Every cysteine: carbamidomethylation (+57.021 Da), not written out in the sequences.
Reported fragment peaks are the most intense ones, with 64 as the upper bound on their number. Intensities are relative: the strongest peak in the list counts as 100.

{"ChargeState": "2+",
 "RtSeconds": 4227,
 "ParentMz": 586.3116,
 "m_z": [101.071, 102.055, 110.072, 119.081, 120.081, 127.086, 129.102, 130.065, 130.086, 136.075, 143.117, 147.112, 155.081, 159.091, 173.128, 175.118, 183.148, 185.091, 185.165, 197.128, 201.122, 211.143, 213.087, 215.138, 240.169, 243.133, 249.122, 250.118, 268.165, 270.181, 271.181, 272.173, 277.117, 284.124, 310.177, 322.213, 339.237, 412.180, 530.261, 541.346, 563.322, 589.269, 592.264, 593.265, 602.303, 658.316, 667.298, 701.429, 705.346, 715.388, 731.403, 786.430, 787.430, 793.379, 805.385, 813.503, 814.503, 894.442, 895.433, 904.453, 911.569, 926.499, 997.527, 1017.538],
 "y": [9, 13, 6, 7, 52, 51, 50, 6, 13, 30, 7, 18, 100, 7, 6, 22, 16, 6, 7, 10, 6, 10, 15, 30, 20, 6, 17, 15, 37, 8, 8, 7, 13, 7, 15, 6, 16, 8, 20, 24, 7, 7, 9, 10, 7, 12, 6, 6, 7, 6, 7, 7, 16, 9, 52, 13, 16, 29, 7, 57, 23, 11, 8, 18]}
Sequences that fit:
- GPIVFQGYYK | 0.99
Molecular formula: C58H82N12O14; Error: +1.1 ppm; Intensity explained: 54%; Bond coverage: 7 of 9; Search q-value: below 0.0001; Protein's organism: Marchantia polymorpha; Measured neutral mass: 1170.609 Da; Order not fixed by the main ion series: G1-P2, G7-Y8
Labelled peaks:
147.112,y1+
310.177,y2+
530.261,y4+
658.316,y5+
805.385,y6+
904.453,y7+
1017.538,y8+
155.081,b2+
268.165,b3+
129.102,y1-H2O+
130.086,y1-NH3+
127.086,a2+
240.169,a3+
183.148,internal PI-CO
211.143,internal PI
101.071,Imm-Q
120.081,Imm-F
136.075,Imm-Y

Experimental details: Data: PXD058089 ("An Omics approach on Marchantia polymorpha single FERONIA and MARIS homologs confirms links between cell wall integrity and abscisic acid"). The biological source of the sample is Marchantia polymorpha. The sample: run type: fraction series; material: thallus with rhizoids; pooled conditions: Tak-1, Tak-2, Mpfer-1, Mpmri-1; extract: strong cation exchange fractionation; fraction: SCX fraction 8. The proteins had been digested by trypsin. Data were collected with HCD fragmentation on Q Exactive Plus.